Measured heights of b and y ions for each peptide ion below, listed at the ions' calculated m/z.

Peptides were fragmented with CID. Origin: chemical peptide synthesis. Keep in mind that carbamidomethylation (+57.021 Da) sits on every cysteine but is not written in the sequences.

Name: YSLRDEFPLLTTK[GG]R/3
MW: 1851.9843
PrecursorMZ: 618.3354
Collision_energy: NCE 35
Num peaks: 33
175.12 20 y1
251.10 20 b2
259.66 10 y3^2
260.65 60 b4^2
310.18 80 y4^2
366.72 190 y5^2
382.68 20 b6^2
417.26 240 y2
423.26 50 y6^2
456.22 100 b7^2
471.79 879 y7^2
504.74 999 b8^2
518.30 649 y3
520.29 50 b4
545.32 210 y8^2
561.28 749 b9^2
609.85 430 y9^2
635.31 40 b5
667.36 50 y10^2
668.35 310 b11^2
718.87 30 b12^2
732.44 949 y5
745.41 30 y11^2
764.36 160 b6
801.95 30 y12^2
839.94 110 b13^2
845.52 250 y6
911.43 749 b7
942.57 130 y7
1008.48 120 b8
1089.64 90 y8
1121.56 270 b9
1234.65 40 b10

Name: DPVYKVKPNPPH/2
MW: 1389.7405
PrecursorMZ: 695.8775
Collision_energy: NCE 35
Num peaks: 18
312.16 20 b3
350.18 60 y3
475.22 30 b4
540.30 60 y9^2
561.28 90 y5
569.82 40 b10^2
589.84 50 y10^2
603.31 10 b5
638.36 999 y11^2
702.38 20 b6
788.44 70 y7
830.48 20 b7
916.54 50 y8
927.53 10 b8
1041.57 50 b9
1079.60 50 y9
1138.63 50 b10
1235.68 50 b11

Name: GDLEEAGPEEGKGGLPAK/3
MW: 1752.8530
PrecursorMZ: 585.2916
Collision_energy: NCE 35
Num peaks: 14
243.16 20 y5^2
286.14 40 b3
364.23 30 y8^2
415.18 70 b4
428.75 20 y9^2
542.33 160 y6
544.22 100 b5
570.31 999 y12^2
605.82 619 y13^2
615.26 200 b6
670.42 829 y7
672.28 50 b7
734.87 539 y15^2
791.41 90 y16^2

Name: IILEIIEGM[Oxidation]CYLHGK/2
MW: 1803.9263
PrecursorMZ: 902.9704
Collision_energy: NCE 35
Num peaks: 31
340.26 70 b3
341.19 200 y3
454.28 120 y4
462.71 40 y7^2
469.30 410 b4
555.74 60 y9^2
582.39 390 b5
612.28 40 y10^2
617.34 120 y5
668.82 140 y11^2
695.47 120 b6
777.37 240 y6
789.89 340 y13^2
801.41 50 b13^2
824.51 190 b7
829.92 50 b14^2
846.43 190 y14^2
881.53 270 b8
924.41 120 y7
981.43 999 y8
1028.57 130 b9
1110.47 779 y9
1188.60 40 b10
1223.55 769 y10
1336.64 260 y11
1351.66 60 b11
1464.75 100 b12
1465.68 130 y12
1578.77 40 y13
1601.81 280 b13
1658.83 30 b14

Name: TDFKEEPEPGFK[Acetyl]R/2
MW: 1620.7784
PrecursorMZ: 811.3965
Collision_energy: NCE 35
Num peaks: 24
345.22 30 y2
364.15 30 b3
388.21 10 y6^2
424.20 10 b7^2
488.72 20 b8^2
492.29 30 y3
549.31 30 y4
621.29 140 b5
629.82 140 y10^2
639.29 10 b11^2
646.37 480 y5
703.36 729 y11^2
750.33 430 b6
760.87 50 y12^2
775.41 60 y6
847.38 10 b7
872.46 999 y7
976.43 210 b8
1001.51 280 y8
1073.48 10 b9
1130.55 360 y9
1258.64 10 y10
1277.57 20 b11
1447.67 40 b12

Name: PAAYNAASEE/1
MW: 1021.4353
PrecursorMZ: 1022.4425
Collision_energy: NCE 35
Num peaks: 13
364.14 30 y3
403.20 130 b4
435.17 20 y4
506.21 30 y5
517.24 290 b5
588.28 470 b6
620.25 160 y6
659.31 609 b7
746.35 390 b8
783.32 190 y7
854.35 140 y8
875.39 999 b9
925.39 40 y9

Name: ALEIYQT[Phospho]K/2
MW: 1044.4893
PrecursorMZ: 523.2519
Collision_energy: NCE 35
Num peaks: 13
185.13 440 b2
310.13 60 y4^2
314.17 490 b3
328.13 70 y2
427.26 310 b4
431.19 150 y6^2
456.19 200 y3
487.73 120 y7^2
590.32 110 b5
619.25 999 y4
718.38 60 b6
732.33 739 y5
861.38 809 y6